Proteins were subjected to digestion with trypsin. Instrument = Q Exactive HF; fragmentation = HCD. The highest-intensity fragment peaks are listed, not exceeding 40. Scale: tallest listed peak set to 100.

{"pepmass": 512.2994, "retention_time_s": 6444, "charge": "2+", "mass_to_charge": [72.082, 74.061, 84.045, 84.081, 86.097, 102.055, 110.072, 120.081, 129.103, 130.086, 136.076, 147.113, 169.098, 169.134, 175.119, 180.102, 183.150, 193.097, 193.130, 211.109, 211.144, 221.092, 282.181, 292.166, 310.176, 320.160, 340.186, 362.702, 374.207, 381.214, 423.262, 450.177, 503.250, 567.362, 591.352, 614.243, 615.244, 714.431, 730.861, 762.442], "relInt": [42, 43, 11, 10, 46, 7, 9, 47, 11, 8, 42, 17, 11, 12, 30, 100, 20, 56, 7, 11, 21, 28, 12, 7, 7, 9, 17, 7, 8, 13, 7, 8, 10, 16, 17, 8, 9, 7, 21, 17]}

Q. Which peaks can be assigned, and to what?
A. y1 (147.113); y3 (381.214); y5 (591.352); b2 (221.092); b3 (320.160); y1-H2O (129.103); y1-NH3 (130.086); a2 (193.097); a3 (292.166); int(PIY) (374.207); immonium V (72.082); immonium K-NH3 (84.081); immonium L/I (86.097); immonium Y (136.076)

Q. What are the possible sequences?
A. GYVLPIYAK (fairly confident)

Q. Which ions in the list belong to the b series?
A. b2 and b3.

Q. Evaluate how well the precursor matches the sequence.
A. The m/z calculates to 512.2973, so the error is +4.1 ppm.